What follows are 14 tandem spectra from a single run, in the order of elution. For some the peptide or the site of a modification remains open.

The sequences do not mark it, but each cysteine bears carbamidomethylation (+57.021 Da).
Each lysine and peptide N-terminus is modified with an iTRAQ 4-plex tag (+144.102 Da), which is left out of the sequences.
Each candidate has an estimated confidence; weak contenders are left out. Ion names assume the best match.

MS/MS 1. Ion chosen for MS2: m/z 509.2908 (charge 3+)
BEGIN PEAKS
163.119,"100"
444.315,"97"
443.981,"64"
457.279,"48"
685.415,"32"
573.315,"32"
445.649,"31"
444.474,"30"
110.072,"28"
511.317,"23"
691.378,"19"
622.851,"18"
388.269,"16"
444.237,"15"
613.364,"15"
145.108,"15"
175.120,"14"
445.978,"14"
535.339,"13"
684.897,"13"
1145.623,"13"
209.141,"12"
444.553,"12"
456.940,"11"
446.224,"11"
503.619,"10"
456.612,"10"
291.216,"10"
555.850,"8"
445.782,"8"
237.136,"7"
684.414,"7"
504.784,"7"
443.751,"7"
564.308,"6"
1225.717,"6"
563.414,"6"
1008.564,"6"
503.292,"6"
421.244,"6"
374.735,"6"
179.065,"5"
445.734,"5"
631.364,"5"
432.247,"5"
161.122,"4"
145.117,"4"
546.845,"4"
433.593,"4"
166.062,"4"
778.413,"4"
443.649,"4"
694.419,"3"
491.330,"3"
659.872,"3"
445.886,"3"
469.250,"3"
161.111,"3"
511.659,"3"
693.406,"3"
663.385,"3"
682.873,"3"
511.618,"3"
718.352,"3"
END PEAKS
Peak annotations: {"573.32": "y8²⁺", "110.07": "Imm-H", "622.85": "y9²⁺", "535.34": "y3", "1145.62": "y8", "503.62": "precursor-NH3³⁺", "291.22": "y1", "504.78": "y7²⁺", "564.31": "y8-H2O²⁺", "1008.56": "y7"}
Sequence: HVHSTERPFK
Estimated confidence: probable
Theoretical neutral mass: 1524.8405 Da
Share of listed intensity explained: 16%
Cleavages seen: 5 of 9

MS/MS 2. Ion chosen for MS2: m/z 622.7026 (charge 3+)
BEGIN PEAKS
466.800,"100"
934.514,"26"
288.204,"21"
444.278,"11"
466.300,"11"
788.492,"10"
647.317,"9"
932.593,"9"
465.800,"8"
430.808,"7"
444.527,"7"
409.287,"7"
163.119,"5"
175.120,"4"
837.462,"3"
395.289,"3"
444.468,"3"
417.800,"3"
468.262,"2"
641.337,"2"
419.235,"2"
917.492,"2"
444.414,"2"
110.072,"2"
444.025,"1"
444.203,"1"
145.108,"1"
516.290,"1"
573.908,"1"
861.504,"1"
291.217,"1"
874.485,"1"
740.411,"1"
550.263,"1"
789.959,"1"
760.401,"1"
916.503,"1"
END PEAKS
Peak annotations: {"466.80": "b4²⁺", "934.51": "y8", "288.20": "y2", "647.32": "internal-PPVTHD", "932.59": "b4", "409.29": "b3²⁺", "175.12": "y1", "837.46": "y7", "641.34": "y5", "419.24": "y7²⁺", "917.49": "y8-NH3", "110.07": "Imm-H", "516.29": "internal-KQD", "740.41": "y6", "550.26": "internal-PVTHD", "789.96": "b10²⁺", "916.50": "y8-H2O"}
Sequence: KKQDPPVTHDLR
Estimated confidence: confident
Theoretical neutral mass: 1865.0849 Da
Share of listed intensity explained: 70%
Cleavages seen: 7 of 11

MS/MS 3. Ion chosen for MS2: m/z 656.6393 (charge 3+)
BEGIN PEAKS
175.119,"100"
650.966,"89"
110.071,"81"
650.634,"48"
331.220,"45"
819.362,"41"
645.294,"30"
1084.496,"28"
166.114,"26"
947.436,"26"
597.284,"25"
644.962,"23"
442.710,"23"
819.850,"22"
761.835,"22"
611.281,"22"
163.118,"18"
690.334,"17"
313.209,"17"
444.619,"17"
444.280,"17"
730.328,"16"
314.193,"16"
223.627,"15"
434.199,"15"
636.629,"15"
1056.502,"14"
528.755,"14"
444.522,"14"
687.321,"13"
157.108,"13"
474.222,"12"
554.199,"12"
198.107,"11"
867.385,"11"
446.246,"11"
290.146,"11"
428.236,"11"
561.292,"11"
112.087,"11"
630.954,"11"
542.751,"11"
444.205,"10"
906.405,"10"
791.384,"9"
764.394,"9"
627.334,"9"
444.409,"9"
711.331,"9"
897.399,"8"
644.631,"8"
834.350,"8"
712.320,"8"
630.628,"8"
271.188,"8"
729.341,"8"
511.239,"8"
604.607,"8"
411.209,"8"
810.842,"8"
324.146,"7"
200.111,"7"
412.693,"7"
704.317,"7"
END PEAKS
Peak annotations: {"175.12": "y1", "650.97": "precursor-NH3³⁺", "110.07": "Imm-H", "650.63": "precursor-H2O³⁺", "331.22": "y2", "1084.50": "b7", "166.11": "y2²⁺", "947.44": "b6", "442.71": "y6²⁺", "761.84": "b10²⁺", "611.28": "b8²⁺", "690.33": "b4", "313.21": "y2-H2O", "730.33": "y5-NH3", "314.19": "y2-NH3", "223.63": "y3²⁺", "434.20": "y6-NH3²⁺", "1056.50": "a7", "157.11": "y1-H2O", "474.22": "b6²⁺", "554.20": "internal-HWDD", "867.39": "y6-NH3", "446.25": "y3", "428.24": "y3-H2O", "561.29": "b3", "112.09": "Imm-R-NH3", "542.75": "b7²⁺", "897.40": "b12²⁺", "834.35": "y12²⁺", "729.34": "y5-H2O", "511.24": "y7²⁺", "810.84": "b11-NH3²⁺", "324.15": "internal-HW", "704.32": "b9²⁺"}
Sequence: RMEEEQHHWDDRR
Estimated confidence: confident
Theoretical neutral mass: 1966.8938 Da
Share of listed intensity explained: 65%
Cleavages seen: 10 of 12

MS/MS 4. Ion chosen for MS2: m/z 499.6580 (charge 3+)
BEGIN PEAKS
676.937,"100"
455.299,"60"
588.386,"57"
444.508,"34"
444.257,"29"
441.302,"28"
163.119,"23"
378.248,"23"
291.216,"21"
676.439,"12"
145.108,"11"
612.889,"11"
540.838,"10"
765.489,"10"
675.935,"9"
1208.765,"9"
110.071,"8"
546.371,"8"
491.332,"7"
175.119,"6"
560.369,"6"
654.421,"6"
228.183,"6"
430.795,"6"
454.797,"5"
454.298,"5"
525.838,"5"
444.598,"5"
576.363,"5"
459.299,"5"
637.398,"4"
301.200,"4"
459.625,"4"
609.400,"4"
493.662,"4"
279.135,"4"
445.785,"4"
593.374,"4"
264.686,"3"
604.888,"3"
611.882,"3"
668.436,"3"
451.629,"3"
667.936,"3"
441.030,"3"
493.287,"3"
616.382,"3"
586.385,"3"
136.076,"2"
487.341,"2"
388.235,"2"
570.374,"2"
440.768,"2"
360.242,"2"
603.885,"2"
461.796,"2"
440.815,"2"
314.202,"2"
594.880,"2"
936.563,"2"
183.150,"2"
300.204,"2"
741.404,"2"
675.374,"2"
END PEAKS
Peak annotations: {"455.30": "b4²⁺", "588.39": "y4", "378.25": "y2", "291.22": "y1", "145.11": "intact tag", "540.84": "y7²⁺", "491.33": "y3", "560.37": "b6²⁺", "430.80": "y5²⁺", "637.40": "b3", "609.40": "a3", "493.66": "precursor-H2O³⁺", "136.08": "Imm-Y", "570.37": "y4-H2O", "360.24": "y2-H2O", "603.89": "b7²⁺", "594.88": "b7-H2O²⁺"}
Sequence: KGYKPLSK
Estimated confidence: confident
Theoretical neutral mass: 1495.9574 Da
Share of listed intensity explained: 36%
Cleavages seen: 6 of 7

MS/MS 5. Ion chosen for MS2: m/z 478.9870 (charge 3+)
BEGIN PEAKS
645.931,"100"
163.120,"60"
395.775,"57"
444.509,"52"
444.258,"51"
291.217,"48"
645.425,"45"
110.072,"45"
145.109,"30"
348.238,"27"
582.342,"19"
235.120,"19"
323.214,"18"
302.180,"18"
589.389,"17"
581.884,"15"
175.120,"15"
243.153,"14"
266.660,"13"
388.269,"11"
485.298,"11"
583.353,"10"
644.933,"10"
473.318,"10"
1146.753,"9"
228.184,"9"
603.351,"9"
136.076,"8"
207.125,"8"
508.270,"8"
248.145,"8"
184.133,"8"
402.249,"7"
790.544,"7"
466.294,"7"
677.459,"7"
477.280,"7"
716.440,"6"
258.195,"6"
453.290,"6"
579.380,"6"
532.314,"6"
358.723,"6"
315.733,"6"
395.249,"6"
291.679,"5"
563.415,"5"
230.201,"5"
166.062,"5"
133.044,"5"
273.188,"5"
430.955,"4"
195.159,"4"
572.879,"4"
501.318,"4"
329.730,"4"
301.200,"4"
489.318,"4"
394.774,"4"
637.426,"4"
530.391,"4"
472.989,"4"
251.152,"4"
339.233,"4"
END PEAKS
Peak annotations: {"395.78": "y4²⁺", "291.22": "y1", "645.43": "b3", "145.11": "intact tag", "323.21": "b3²⁺", "589.39": "y6²⁺", "473.32": "precursor-NH3³⁺", "790.54": "y4", "677.46": "y3", "258.20": "b1", "453.29": "y5²⁺", "563.42": "y2", "230.20": "a1", "572.88": "b6²⁺", "501.32": "internal-KDI", "530.39": "b2", "472.99": "precursor-H2O³⁺", "339.23": "y3²⁺"}
Sequence: IKDINKK
Estimated confidence: possible
Could also be: LKDLNKK [possible]
I/L variants: identical fragment masses.

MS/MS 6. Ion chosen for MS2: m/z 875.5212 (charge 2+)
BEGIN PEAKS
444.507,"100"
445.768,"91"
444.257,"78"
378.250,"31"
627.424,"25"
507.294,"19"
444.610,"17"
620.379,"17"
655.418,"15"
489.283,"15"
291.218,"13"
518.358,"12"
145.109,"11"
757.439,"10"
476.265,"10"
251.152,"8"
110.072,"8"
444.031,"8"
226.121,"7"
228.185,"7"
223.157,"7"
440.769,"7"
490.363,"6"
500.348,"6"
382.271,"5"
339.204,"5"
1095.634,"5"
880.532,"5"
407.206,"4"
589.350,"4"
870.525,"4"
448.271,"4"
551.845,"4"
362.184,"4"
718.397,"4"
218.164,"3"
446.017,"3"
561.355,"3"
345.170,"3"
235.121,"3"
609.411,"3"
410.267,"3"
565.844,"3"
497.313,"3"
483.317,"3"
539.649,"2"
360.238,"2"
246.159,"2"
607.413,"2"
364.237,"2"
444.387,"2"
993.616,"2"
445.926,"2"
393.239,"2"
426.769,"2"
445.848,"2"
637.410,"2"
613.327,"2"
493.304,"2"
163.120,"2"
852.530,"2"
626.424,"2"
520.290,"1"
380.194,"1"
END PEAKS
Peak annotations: {"378.25": "y2", "627.42": "a3", "507.29": "y3", "620.38": "y4", "655.42": "b3", "489.28": "y3-H2O", "291.22": "y1", "518.36": "b2", "145.11": "intact tag", "757.44": "y5", "476.27": "internal-HPQL", "110.07": "Imm-H", "440.77": "b5²⁺", "490.36": "a2", "500.35": "b2-H2O", "339.20": "internal-PQL", "1095.63": "y8", "880.53": "b5", "589.35": "internal-PQLHI", "870.53": "y6", "362.18": "internal-HIE-H2O", "718.40": "internal-PQLHIE", "218.16": "a1", "565.84": "b7²⁺", "497.31": "b6²⁺", "360.24": "y2-H2O", "246.16": "b1", "364.24": "internal-LHI", "993.62": "b6", "637.41": "b3-H2O", "380.19": "internal-HIE"}
Sequence: TKHPQLHIESK
Estimated confidence: confident
Theoretical neutral mass: 1749.0263 Da
Share of listed intensity explained: 40%
Cleavages seen: 9 of 10

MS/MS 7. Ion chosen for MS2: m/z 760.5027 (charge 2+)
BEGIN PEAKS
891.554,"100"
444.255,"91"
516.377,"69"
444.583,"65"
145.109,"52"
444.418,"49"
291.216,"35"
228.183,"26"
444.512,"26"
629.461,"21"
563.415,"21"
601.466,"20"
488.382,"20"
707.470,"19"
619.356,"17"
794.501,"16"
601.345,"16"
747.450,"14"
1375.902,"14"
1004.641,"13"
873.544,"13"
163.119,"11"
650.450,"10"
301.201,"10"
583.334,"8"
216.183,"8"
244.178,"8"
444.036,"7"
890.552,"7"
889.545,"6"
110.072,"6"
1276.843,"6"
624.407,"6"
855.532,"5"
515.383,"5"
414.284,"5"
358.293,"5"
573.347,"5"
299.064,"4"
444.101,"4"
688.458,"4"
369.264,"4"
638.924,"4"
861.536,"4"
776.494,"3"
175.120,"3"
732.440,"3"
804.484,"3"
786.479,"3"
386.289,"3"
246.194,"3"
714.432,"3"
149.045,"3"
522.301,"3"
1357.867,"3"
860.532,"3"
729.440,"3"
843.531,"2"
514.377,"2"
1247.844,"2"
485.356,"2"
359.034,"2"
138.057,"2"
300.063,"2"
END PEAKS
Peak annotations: {"891.55": "y6", "516.38": "b2", "145.11": "intact tag", "291.22": "y1", "629.46": "b3", "563.42": "y2", "601.47": "a3", "488.38": "a2", "707.47": "y4", "794.50": "y5", "601.35": "internal-PSGSK", "1004.64": "y7", "873.54": "y6-H2O", "650.45": "y3", "216.18": "a1", "244.18": "b1", "1276.84": "y8", "358.29": "internal-KL-CO", "638.92": "y8²⁺", "776.49": "y5-H2O", "386.29": "internal-KL"}
Sequence: VKLPSGSKK
Estimated confidence: confident
Theoretical neutral mass: 1518.9945 Da
Share of listed intensity explained: 51%
Cleavages seen: 8 of 8

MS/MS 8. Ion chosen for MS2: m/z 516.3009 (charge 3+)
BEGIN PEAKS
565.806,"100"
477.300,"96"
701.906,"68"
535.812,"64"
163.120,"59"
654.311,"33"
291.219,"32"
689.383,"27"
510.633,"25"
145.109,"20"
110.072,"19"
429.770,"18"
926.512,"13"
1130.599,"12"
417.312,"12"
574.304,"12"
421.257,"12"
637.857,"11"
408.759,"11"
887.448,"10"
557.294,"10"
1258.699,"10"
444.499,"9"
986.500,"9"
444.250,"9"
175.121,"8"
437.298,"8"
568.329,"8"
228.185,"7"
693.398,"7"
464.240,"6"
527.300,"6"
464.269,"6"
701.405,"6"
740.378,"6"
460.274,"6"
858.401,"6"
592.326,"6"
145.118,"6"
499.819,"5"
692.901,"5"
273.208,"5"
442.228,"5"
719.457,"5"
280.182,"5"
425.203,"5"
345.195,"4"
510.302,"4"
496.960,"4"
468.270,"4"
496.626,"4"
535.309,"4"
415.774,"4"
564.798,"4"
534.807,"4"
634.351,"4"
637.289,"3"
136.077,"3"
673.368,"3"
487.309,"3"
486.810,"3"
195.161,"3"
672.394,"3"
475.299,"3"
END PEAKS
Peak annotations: {"565.81": "y8²⁺", "477.30": "y2", "535.81": "b7²⁺", "654.31": "internal-PGMRPD", "291.22": "y1", "689.38": "y4", "510.63": "precursor-NH3³⁺", "429.77": "b5²⁺", "1130.60": "y8", "417.31": "b1", "421.26": "b5-NH3²⁺", "557.29": "y8-NH3²⁺", "527.30": "b7-NH3²⁺", "460.27": "y2-NH3", "592.33": "y3", "273.21": "y1-H2O", "442.23": "internal-PGMR", "345.20": "y4²⁺", "510.30": "precursor-H2O³⁺"}
Sequence: KPGMRPDWK
Estimated confidence: confident
Theoretical neutral mass: 1545.8815 Da
Share of listed intensity explained: 54%
Cleavages seen: 5 of 8

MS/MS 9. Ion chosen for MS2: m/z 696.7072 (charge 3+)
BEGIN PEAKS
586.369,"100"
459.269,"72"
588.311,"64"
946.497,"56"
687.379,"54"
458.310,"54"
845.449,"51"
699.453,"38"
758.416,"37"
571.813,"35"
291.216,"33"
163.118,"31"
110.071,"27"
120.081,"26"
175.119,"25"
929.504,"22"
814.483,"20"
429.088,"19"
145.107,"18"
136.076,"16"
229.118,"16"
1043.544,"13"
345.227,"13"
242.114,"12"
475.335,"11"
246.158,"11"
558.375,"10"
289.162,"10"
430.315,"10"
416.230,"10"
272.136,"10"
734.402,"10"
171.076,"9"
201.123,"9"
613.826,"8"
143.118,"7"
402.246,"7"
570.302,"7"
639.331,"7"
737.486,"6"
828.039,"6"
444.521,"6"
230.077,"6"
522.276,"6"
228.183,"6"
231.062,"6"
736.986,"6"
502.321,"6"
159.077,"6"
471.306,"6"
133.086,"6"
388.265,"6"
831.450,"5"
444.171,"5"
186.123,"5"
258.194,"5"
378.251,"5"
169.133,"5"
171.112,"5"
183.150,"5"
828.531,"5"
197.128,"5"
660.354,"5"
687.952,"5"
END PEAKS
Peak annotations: {"586.37": "b4", "459.27": "y4", "588.31": "y5", "946.50": "y9", "687.38": "y6", "458.31": "b3", "845.45": "y8", "699.45": "b5", "758.42": "y7", "175.12": "y1", "929.50": "b7", "814.48": "b6", "229.12": "internal-ID", "1043.54": "b8", "345.23": "b2", "246.16": "b1", "558.38": "a4", "289.16": "y2", "430.32": "a3", "272.14": "y2-NH3", "201.12": "internal-VT", "143.12": "internal-AV-CO", "402.25": "y3", "570.30": "y5-H2O", "230.08": "internal-DN", "231.06": "internal-DD", "159.08": "internal-SA", "444.17": "internal-DDNV", "171.11": "internal-AV"}
Sequence: TVLQIDDNVTSAVEGINR
Estimated confidence: confident
Theoretical neutral mass: 2087.0980 Da
Share of listed intensity explained: 66%
Cleavages seen: 17 of 17

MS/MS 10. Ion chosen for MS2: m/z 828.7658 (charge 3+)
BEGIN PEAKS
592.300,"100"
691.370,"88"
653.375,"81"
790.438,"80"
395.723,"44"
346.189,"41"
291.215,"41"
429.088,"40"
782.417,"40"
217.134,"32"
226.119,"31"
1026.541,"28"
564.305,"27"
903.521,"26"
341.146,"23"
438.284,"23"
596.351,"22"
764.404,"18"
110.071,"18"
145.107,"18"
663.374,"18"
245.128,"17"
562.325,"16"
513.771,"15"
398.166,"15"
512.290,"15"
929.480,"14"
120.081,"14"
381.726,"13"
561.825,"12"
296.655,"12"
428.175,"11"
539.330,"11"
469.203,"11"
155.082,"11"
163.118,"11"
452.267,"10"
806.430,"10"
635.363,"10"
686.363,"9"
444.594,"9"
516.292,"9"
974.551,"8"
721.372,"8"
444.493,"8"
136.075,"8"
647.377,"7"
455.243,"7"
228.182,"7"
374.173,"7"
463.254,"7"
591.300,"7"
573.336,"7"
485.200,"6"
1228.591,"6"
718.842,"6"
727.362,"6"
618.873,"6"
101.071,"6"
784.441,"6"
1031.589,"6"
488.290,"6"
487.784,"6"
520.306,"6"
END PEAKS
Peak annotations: {"592.30": "b3", "691.37": "b4", "653.38": "y5", "790.44": "b5", "395.72": "b5²⁺", "346.19": "b4²⁺", "291.22": "y1", "782.42": "y6", "217.13": "internal-PF-CO", "226.12": "internal-PQ", "1026.54": "y8", "564.31": "a3", "903.52": "b6", "341.15": "internal-PQD", "438.28": "y2", "596.35": "y4", "764.40": "y6-H2O", "110.07": "Imm-H", "663.37": "a4", "245.13": "internal-PF", "513.77": "y8²⁺", "398.17": "internal-GPQD", "929.48": "y7", "120.08": "Imm-F", "296.66": "b3²⁺", "428.18": "internal-PQDS", "539.33": "y3", "155.08": "internal-GP", "452.27": "b6²⁺", "635.36": "y5-H2O", "686.36": "b11²⁺", "516.29": "b8²⁺", "974.55": "b7", "721.37": "b12-NH3²⁺", "136.08": "Imm-Y", "455.24": "b2", "374.17": "internal-PFE", "1228.59": "y10", "718.84": "y12-NH3²⁺", "727.36": "y12²⁺", "101.07": "Imm-Q", "1031.59": "b8", "488.29": "b7²⁺ M+1", "487.78": "b7²⁺"}
Sequence: YFHVVIAGPQDSPFEGGTFK
Estimated confidence: confident
Theoretical neutral mass: 2483.2729 Da
Share of listed intensity explained: 82%
Cleavages seen: 17 of 19

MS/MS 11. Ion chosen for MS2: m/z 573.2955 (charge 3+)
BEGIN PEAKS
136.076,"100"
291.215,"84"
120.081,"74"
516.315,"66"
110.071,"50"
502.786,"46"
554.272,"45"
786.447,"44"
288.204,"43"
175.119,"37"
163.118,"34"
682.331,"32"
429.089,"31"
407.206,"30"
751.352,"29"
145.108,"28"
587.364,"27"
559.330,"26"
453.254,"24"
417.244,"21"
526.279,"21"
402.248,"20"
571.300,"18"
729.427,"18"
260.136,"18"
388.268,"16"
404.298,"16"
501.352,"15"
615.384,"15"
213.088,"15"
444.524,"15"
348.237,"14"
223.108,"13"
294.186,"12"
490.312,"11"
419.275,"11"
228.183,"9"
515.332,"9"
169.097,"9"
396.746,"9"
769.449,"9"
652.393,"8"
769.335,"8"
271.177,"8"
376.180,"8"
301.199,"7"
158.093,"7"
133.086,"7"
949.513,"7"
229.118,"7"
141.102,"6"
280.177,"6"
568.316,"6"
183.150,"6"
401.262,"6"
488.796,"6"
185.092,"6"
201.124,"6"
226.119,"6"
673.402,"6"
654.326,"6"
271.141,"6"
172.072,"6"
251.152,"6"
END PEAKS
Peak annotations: {"136.08": "Imm-Y", "120.08": "Imm-F", "516.32": "y4", "554.27": "b3", "786.45": "y7", "288.20": "y2", "175.12": "y1", "682.33": "b4", "407.21": "b2", "751.35": "b5-H2O", "417.24": "y3", "526.28": "a3", "729.43": "y6", "260.14": "b1", "615.38": "y5", "271.18": "y2-NH3", "158.09": "y1-NH3", "949.51": "y8", "229.12": "internal-VE", "201.12": "internal-VE-CO", "271.14": "internal-GNV", "172.07": "internal-GN"}
Sequence: DFFQSYGNVVELR
Estimated confidence: confident
Theoretical neutral mass: 1716.8593 Da
Share of listed intensity explained: 48%
Cleavages seen: 12 of 12

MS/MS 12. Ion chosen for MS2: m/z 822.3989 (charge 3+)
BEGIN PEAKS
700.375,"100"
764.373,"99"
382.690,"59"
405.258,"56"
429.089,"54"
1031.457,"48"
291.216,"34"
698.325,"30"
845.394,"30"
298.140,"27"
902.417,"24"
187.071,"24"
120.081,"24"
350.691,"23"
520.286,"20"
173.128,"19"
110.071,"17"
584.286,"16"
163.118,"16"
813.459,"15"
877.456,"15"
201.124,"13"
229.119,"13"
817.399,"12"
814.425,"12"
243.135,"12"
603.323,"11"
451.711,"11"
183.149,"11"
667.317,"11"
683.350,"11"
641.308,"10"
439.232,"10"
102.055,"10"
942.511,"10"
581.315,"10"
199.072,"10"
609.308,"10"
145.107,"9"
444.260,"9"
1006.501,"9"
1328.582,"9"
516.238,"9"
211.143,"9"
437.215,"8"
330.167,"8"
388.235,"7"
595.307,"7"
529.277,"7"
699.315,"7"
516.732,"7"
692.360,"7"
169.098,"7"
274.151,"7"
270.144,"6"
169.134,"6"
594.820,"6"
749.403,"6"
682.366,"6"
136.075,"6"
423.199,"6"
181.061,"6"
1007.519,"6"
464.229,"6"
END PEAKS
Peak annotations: {"700.38": "y5-CH4SO", "764.37": "y5", "382.69": "y5²⁺", "405.26": "y2", "1031.46": "b8", "291.22": "y1", "698.33": "b5", "845.39": "b6", "902.42": "b7", "187.07": "internal-GE", "120.08": "Imm-F", "350.69": "y5-CH4SO²⁺", "520.29": "y3", "173.13": "internal-SI-CO", "584.29": "b3", "813.46": "y6-CH4SO", "877.46": "y6", "201.12": "internal-SI", "229.12": "internal-EV", "817.40": "a6", "243.14": "internal-IE", "603.32": "y4-CH4SO", "183.15": "internal-LP-CO", "667.32": "y4", "641.31": "b4", "439.23": "y6²⁺", "102.06": "Imm-E", "1006.50": "y7", "1328.58": "b11-H2O", "211.14": "internal-LP", "437.22": "b2", "330.17": "internal-ESI", "388.24": "y2-NH3", "274.15": "b1", "136.08": "Imm-Y"}
Sequence: EYFGGFGEVESIELPM[Oxidation]DNK
Estimated confidence: confident
Theoretical neutral mass: 2464.1712 Da
Share of listed intensity explained: 72%
Cleavages seen: 15 of 18

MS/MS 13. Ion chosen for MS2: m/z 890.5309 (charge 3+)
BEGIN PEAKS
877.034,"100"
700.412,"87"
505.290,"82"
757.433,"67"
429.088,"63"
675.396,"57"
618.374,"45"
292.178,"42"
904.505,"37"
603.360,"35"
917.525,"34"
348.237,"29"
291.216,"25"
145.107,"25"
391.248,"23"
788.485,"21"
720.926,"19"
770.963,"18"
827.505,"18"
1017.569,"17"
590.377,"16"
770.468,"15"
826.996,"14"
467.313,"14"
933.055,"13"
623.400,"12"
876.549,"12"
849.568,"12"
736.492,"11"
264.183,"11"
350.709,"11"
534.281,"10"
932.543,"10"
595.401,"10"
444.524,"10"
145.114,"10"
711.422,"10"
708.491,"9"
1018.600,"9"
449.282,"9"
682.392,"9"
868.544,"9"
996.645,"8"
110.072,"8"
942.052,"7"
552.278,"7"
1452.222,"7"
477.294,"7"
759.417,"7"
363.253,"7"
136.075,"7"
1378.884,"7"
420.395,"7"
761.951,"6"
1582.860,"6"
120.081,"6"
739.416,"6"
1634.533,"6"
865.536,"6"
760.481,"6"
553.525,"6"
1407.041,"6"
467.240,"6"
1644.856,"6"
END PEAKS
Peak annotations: {"877.03": "y15²⁺", "700.41": "y6", "505.29": "b3", "757.43": "y7", "675.40": "b5", "618.37": "b4", "292.18": "b1", "904.51": "y8", "603.36": "y5", "917.53": "b7", "348.24": "y2", "291.22": "y1", "391.25": "b2", "788.49": "b6", "720.93": "b11²⁺", "770.96": "b12²⁺ M+1", "827.51": "b13²⁺ M+1", "590.38": "a4", "770.47": "b12²⁺", "827.00": "b13²⁺", "467.31": "internal-PPK", "623.40": "internal-PPKGV", "264.18": "a1", "350.71": "y6²⁺", "932.54": "y16-H2O²⁺", "449.28": "y3", "477.29": "a3", "363.25": "a2", "761.95": "b12-NH3²⁺", "120.08": "Imm-F", "739.42": "y7-H2O", "760.48": "a6"}
Sequence: FVNLGIEPPKGVLLFGPPGTGK
Estimated confidence: confident
Theoretical neutral mass: 2668.5682 Da
Share of listed intensity explained: 72%
Cleavages seen: 17 of 21

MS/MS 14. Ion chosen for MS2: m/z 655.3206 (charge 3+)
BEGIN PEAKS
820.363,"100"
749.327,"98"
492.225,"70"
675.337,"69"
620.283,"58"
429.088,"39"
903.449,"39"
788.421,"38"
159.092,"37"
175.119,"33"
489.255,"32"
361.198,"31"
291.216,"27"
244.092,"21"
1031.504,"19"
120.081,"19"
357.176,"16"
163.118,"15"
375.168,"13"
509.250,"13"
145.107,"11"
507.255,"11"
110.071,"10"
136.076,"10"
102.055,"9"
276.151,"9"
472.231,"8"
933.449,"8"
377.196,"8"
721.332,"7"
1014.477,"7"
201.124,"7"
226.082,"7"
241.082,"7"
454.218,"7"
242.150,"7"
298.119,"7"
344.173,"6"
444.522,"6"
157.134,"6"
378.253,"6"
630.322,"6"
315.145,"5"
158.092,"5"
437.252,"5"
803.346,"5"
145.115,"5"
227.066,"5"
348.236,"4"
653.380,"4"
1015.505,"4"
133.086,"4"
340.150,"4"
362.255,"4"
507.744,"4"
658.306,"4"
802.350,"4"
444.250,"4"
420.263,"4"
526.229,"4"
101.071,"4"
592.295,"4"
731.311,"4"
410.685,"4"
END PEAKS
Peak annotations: {"820.36": "b6", "749.33": "b5", "492.23": "b3", "675.34": "y4", "620.28": "b4", "903.45": "y6", "788.42": "y5", "159.09": "Imm-W", "175.12": "y1", "489.26": "y3", "361.20": "y2", "244.09": "internal-DQ", "1031.50": "y7", "357.18": "internal-IQD", "507.26": "y7-H2O²⁺", "102.06": "Imm-E", "276.15": "b1", "472.23": "y3-NH3", "933.45": "b7", "377.20": "b2", "721.33": "a5", "1014.48": "y7-NH3", "242.15": "internal-IQ", "344.17": "y2-NH3", "315.15": "internal-WQ", "158.09": "y1-NH3", "507.74": "y7-NH3²⁺", "658.31": "y4-NH3", "802.35": "b6-H2O", "101.07": "Imm-Q", "731.31": "b5-H2O"}
Sequence: MTDQEAIQDLWQWR
Estimated confidence: confident
Theoretical neutral mass: 1962.9380 Da
Share of listed intensity explained: 73%
Cleavages seen: 13 of 13

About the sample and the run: Organism: Homo sapiens. Recorded for this sample: strain: HCT116; material: cells; health: colorectal cancer; itraq mix: metastatic clone (116, 117) vs non-metastatic parent clone (114, 115). For digestion, trypsin was used. The instrument in this experiment was LTQ Orbitrap Velos.